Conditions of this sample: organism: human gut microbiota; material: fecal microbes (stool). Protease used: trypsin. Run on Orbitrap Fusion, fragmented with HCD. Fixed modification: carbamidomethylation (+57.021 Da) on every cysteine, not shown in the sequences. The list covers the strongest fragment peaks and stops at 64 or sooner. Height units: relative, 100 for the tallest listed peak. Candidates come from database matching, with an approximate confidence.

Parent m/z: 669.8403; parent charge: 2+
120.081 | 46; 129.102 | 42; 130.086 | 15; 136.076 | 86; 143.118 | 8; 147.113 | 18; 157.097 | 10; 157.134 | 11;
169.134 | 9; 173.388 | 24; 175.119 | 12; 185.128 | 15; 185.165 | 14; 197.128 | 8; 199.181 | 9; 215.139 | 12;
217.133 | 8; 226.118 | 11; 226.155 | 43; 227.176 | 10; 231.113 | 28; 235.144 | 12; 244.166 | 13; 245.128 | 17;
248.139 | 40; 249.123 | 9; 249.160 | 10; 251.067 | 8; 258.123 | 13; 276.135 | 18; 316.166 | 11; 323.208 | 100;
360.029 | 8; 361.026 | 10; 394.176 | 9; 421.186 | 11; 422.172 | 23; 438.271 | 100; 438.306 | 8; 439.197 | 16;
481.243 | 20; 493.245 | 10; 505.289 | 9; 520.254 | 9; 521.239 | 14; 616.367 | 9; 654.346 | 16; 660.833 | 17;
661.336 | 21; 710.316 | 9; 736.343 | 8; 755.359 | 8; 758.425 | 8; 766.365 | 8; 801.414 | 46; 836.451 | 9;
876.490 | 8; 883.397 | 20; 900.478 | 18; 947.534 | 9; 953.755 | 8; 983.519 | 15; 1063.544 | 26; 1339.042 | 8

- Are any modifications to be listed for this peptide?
  No reportable modification.

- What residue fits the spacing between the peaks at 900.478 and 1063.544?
  Gap of 163.066 observed, consistent with residue mass 163.063 for tyrosine (Y).

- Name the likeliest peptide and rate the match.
  QFYVFSEPPKP
Probability: 99%
Runners-up: nothing close

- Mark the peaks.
  120.081 [imm F]; 136.076 [imm Y]; 226.155 [y2-H2O]; 244.166 [y2]; 248.139 [a2]; 258.123 [b2-H2O]; 276.135 [b2]; 323.208 [y3-H2O]; 421.186 [b3-H2O]; 422.172 [b3-NH3]; 438.271 [y4]; 439.197 [b3]; 520.254 [b4-H2O]; 521.239 [b4-NH3]; 654.346 [y6]; 660.833 [precursor-H2O++]; 661.336 [precursor-H2O++ 13C]; 801.414 [y7]; 883.397 [b7-H2O]; 900.478 [y8]; 1063.544 [y9]

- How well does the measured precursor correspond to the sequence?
  The theoretical value, m/z 669.8401, yields a relative error of +0.3 ppm.

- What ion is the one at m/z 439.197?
  The peak at m/z 439.197 is the ion b3, which here means the first 3 residues (QFY), charge 1+.